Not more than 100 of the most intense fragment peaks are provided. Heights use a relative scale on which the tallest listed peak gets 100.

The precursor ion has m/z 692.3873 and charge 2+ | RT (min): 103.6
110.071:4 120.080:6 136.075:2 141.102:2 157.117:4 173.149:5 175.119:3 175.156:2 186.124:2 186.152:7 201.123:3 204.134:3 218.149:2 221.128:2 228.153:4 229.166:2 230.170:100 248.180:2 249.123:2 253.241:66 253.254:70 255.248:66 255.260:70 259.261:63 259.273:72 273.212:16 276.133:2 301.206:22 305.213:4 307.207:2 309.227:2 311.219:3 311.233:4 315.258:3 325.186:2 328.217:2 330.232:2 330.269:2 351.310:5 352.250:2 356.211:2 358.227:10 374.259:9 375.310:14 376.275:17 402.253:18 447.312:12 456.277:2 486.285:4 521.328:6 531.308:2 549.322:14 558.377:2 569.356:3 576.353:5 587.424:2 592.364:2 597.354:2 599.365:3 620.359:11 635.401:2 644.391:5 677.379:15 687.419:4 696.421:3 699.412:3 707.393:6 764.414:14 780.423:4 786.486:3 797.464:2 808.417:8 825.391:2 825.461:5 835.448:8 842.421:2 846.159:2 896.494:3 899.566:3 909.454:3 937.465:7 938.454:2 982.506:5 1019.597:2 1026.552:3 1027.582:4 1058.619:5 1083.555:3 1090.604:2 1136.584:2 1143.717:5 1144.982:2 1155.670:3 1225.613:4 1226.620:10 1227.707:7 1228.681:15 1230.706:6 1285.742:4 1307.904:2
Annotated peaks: 376.275 (y1) | 447.312 (y2) | 576.353 (y3) | 707.393 (y4) | 764.414 (y5) | 835.448 (y6) | 301.206 (b1) | 402.253 (b2) | 549.322 (b3) | 620.359 (b4) | 677.379 (b5) | 808.417 (b6) | 937.465 (b7) | 531.308 (b3-H2O) | 273.212 (a1) | 374.259 (a2) | 521.328 (a3) | 592.364 (a4) | 780.423 (a6) | 276.133 (internal FAG) | 120.080 (imm(F)) | 230.170 (intact tag)
Best hit: (tmt)-ATFAGMEAK(tmt) [near certain]
Modifications: a TMT 6/10/11-plex tag on the N-terminus and a TMT 6/10/11-plex tag on K9 | Formula: C56[13C]8H104N12[15N]2O17S | Calculated mass: 1382.7634 Da | Mass error: -2.4 ppm | Intensity explained: 32% | Bond coverage: 8 of 8 | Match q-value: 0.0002 | Protein: dolichyl-diphosphooligosaccharide--protein glycotransferase (MGAL_10B040928, A0A8B6GD52) | Location: 1141-1149 | Neutral mass: 1382.760 Da

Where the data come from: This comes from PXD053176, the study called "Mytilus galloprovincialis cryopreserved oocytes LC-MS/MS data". The specimen is from Mytilus galloprovincialis. Sample conditions: material: oocytes; multiplexed conditions: seawater control, DMSO 1.5 M, ethylene glycol 1.5 M, each cryoprotectant with flash freezing or monitored slow freezing; fraction: 5. The protease used was trypsin. The data come from LTQ Orbitrap Elite.